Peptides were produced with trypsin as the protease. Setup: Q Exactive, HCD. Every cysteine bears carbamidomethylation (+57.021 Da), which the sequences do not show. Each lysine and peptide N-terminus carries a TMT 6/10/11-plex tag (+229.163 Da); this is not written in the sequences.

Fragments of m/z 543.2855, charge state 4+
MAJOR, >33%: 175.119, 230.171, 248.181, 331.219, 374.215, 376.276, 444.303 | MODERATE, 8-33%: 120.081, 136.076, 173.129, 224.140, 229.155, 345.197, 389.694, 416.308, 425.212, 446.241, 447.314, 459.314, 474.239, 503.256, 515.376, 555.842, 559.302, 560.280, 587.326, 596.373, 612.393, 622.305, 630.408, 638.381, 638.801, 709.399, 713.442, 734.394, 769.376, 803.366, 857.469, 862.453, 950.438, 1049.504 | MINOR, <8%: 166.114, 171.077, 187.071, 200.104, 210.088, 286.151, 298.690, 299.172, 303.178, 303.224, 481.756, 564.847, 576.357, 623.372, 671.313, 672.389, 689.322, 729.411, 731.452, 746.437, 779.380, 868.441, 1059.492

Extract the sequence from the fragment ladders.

With a charge of 4+, the precursor at m/z 543.2855 amounts to 2169.113 Da as a neutral molecule.

The y-ion series, read from the C-terminus, with a start of 19.018 (water plus a proton):
y1 175.119: +156.101 = R
y2 303.178: +128.059 = Q
y3 374.215: +71.037 = A
y4 503.256: +129.041 = E
y5 560.280: +57.024 = G
y6 689.322: +129.042 = E
y7 803.366: +114.044 = N
y8 950.438: +147.072 = F
y9 1049.504: +99.066 = V
From the last y ion to the intact peptide (MH+): 1120.62 = a gap, not read here

b series, read from the N-terminus, starting from a proton (1.007):
b1 331.219: +330.212 = T with the terminal +229.16
b2 444.303: +113.084 = L/I
b4 630.408: +186.105 = a gap that could be S + V
b5 731.452: +101.044 = T

The complement of y 1049.504 lies 390.17 from b 731.452: a gap, not read here

These steps get as far as TL[186.105 Da]T[390.17 Da]VFNEGEAQR, leaving the gaps open. Each L may be isoleucine.

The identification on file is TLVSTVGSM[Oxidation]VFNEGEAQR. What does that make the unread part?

186.105: VS, 186.100 by calculation
390.17: VGSM[Oxidation], 390.157 by calculation
Peptide mass: 2169.094 Da (calculated).

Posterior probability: 90%
Marked peaks: 444.303 = b2; 230.171 = intact tag; 331.219 = b1; 374.215 = y3; 175.119 = y1; 560.280 = y5; 120.081 = imm(F); 803.366 = y7; 612.393 = b4-H2O; 713.442 = b5-H2O; 416.308 = a2; 950.438 = y8; 630.408 = b4; 503.256 = y4; 1049.504 = y9; 515.376 = a3; 689.322 = y6; 731.452 = b5; 303.178 = y2; 303.224 = a1; 286.151 = y2-NH3; 671.313 = y6-H2O; 200.104 = int AQ; 187.071 = int EG